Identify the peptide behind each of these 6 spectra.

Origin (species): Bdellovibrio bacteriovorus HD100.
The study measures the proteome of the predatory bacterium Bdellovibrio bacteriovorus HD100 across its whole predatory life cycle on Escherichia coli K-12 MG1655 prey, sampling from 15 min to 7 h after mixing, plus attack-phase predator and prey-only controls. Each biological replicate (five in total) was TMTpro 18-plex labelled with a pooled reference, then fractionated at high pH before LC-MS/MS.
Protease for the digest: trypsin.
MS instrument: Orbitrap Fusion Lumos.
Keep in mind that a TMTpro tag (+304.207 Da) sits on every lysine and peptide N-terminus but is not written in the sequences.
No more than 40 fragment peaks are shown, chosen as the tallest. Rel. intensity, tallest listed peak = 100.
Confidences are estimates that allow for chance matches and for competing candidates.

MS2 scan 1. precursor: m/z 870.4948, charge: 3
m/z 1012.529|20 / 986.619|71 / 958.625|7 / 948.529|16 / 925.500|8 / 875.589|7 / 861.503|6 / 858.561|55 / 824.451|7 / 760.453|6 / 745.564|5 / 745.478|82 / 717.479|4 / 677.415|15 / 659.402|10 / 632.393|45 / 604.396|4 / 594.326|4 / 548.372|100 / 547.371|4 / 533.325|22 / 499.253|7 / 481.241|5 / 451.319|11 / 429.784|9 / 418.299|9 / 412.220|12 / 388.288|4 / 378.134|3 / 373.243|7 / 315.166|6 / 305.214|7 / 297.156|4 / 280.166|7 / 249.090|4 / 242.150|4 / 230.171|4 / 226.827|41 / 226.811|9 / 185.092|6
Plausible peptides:
- IDVIIQPSLNSLSTM[Oxidation]EPK (prob. 99%)
Modified residues: oxidation on M15; Mass error: -0.7 ppm; Protein match: Putative hemagglutinin/hemolysin-related protein (Bd0209, Q6MR86)
Annotated peaks:
- 548.372: y2
- 745.478: b4
- 986.619: b6
- 858.561: b5
- 632.393: b3
- 533.325: b2
- 1012.529: y6
- 948.529: y6-CH4SO
- 677.415: y3
- 412.220: internal PSLN
- 451.319: y1
- 659.402: y3-H2O
- 418.299: b1
- 925.500: y5
- 824.451: y4
- 305.214: cleaved tag
- 958.625: a6
- 499.253: internal PSLNS
- 861.503: y5-CH4SO
- 315.166: internal SLN
- 185.092: internal PS
- 760.453: y4-CH4SO
- 249.090: internal TM[Oxidation]
- 717.479: a4
- 242.150: internal IQ
- 604.396: a3
- 297.156: internal SLN-H2O
- 378.134: internal TM[Oxidation]E

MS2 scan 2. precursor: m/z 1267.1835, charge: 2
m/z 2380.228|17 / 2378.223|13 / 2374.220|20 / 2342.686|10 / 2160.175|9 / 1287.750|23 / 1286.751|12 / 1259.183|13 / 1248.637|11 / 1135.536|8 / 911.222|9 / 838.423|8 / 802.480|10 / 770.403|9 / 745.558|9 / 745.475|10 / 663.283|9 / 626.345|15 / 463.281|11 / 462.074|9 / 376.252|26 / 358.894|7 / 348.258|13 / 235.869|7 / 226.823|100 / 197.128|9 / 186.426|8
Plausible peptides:
- ASYGSSNYIAAITQLAQTTLR (prob. 90%)
Modified residues: only the fixed ones; Mass error: +0.6 ppm; Protein match: Putative membrane protein with protease subunit (Bd2675, Q6MJU3)
Annotated peaks:
- 376.252: b1
- 626.345: b3
- 348.258: a1
- 1286.751: y12
- 463.281: b2
- 802.480: y7
- 770.403: b5

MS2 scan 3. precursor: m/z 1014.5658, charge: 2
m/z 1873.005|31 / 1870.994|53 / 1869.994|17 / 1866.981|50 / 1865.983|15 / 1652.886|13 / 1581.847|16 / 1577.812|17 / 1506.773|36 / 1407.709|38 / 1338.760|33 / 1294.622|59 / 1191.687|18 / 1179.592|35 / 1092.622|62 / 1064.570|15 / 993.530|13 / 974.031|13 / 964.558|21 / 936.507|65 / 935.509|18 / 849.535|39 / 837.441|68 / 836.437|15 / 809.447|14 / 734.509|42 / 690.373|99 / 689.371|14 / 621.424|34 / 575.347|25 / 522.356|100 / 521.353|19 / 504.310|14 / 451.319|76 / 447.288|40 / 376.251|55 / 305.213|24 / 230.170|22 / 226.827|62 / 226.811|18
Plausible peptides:
- AAGADFVGADDLVAK (prob. 99%)
Modified residues: only the fixed ones; Mass error: -0.7 ppm; Protein match: Large ribosomal subunit protein uL1 (rplA, Q6MJ04)
Annotated peaks:
- 522.356: y2
- 690.373: b5
- 451.319: y1
- 837.441: b6
- 936.507: b7
- 1092.622: y8
- 1294.622: b11
- 376.251: b1
- 734.509: y4
- 447.288: b2
- 849.535: y5
- 1407.709: b12
- 1506.773: b13
- 1179.592: b10
- 621.424: y3
- 1338.760: y10
- 575.347: b4
- 305.213: cleaved tag
- 964.558: y6
- 1191.687: y9
- 1577.812: b14
- 1581.847: y13
- 1064.570: b9
- 504.310: b3
- 809.447: a6
- 993.530: b8
- 1652.886: y14

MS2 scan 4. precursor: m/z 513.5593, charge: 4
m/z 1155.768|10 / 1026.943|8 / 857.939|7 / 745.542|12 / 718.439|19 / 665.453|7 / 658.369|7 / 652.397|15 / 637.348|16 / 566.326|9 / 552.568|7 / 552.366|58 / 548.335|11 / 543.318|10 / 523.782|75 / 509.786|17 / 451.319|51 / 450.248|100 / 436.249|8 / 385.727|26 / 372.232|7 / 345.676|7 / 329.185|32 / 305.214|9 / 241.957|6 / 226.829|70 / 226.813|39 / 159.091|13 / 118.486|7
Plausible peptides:
- THNLEFINILTK (prob. 99%)
Modified residues: only the fixed ones; Mass error: +0.4 ppm; Protein match: Valine--tRNA ligase (valS, Q6MQK8)
Annotated peaks:
- 450.248: b5(2+)
- 523.782: b6(2+)
- 552.366: y2
- 451.319: y1
- 329.185: b3(2+)
- 385.727: b4(2+)
- 637.348: b8(2+)
- 543.318: b2
- 305.214: cleaved tag
- 665.453: y3

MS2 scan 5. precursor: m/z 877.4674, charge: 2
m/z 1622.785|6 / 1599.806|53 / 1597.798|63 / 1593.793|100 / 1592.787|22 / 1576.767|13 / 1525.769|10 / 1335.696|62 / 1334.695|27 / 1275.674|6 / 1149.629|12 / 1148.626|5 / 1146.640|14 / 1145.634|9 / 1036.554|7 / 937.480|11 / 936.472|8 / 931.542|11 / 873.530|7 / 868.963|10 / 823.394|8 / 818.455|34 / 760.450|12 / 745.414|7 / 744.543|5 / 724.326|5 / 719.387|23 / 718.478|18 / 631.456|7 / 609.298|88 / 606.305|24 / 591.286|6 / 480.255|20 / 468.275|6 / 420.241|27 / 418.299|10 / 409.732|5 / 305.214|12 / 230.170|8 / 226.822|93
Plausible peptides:
- DGEIVIVDEFTGR (prob. 99%)
Modified residues: only the fixed ones; Mass error: -0.9 ppm; Protein match: Protein translocase subunit SecA (secA, Q6MR29)
Annotated peaks:
- 609.298: y5
- 818.455: b5
- 1334.695: y12
- 420.241: b1
- 606.305: b3
- 719.387: b4
- 480.255: y4
- 305.214: cleaved tag
- 931.542: b6
- 1145.634: b8
- 936.472: y8
- 823.394: y7
- 591.286: y5-H2O
- 724.326: y6
- 1148.626: y10

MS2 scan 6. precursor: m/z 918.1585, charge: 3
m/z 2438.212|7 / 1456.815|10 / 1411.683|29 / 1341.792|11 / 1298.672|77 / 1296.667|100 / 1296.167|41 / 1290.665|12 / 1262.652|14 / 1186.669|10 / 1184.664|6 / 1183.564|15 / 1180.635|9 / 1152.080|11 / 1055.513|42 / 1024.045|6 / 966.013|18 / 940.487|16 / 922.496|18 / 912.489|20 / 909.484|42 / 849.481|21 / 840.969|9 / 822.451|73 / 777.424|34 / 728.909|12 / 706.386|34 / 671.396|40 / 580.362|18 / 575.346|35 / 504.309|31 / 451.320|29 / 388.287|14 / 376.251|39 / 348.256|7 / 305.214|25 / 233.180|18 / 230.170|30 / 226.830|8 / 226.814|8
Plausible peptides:
- AQAMAYDQIDKSP[Oxidation]EEK (prob. 99%)
Modified residues: oxidation on P13; Mass error: -1.2 ppm; Protein match: Elongation factor Tu (tuf, Q6MJ00)
Annotated peaks:
- 1296.667: b9
- 822.451: y4
- 909.484: y5
- 1055.513: b7
- 671.396: y6(2+)
- 376.251: b1
- 575.346: b3
- 777.424: b5
- 706.386: b4
- 504.309: b2
- 451.320: y1
- 1411.683: b10
- 305.214: cleaved tag
- 849.481: y9(2+)
- 912.489: parent-NH3(3+)
- 966.013: b12(2+)
- 580.362: y2
- 922.496: b11(2+)
- 940.487: b6
- 1183.564: b8
- 728.909: y7(2+)
- 1341.792: y6
- 1456.815: y7
- 840.969: y9-NH3(2+)
- 348.256: a1
- 1024.045: y12(2+)